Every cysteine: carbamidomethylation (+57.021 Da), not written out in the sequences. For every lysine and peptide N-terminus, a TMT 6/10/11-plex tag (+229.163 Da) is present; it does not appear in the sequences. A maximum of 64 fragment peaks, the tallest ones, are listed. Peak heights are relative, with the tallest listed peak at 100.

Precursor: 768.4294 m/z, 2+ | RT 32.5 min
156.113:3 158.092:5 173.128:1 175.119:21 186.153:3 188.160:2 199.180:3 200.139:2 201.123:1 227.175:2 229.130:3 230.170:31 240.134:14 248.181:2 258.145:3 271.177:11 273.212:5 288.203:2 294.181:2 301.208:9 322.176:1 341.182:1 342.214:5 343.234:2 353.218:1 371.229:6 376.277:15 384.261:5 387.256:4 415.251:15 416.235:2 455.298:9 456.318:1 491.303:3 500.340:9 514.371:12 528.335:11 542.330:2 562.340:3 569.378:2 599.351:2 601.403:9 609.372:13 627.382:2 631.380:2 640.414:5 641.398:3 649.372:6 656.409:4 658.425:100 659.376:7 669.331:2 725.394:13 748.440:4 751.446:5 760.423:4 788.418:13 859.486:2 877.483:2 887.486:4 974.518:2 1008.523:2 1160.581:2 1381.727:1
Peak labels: 376.277 y1 +K, 491.303 y2 +D, 562.340 y3 +A, 649.372 y4 +S, 748.440 y5 +V, 877.483 y6 +E, 1008.523 y7 +M, 301.208 b1 +A, 415.251 b2 +N, 528.335 b3 +L, 659.376 b4 +M, 788.418 b5 +E, 887.486 b6 +V, 974.518 b7 +S, 1160.581 b9 +AD, 273.212 a1, 387.256 a2, 500.340 a3, 631.380 a4, 760.423 a5, 859.486 a6, 240.134 int VSA-H2O, 258.145 int VSA, 230.170 whole tag
Rank 1: ANLMEVSADK - near certain, 99%
Chemical formula: C60[13C]8H116N14[15N]2O21S | Theoretical neutral mass: 1534.8431 Da | Precursor error: +0.8 ppm | Matched intensity: 39% | Residues the ladder does not order: none

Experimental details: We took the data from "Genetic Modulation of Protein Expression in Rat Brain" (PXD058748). Sample from Rattus norvegicus. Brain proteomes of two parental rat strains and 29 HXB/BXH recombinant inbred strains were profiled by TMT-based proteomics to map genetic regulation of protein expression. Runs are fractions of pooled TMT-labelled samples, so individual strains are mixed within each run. Recorded for this sample: material: whole brain. Digestion was done with trypsin. Spectra from Orbitrap Fusion, fragmentation method HCD.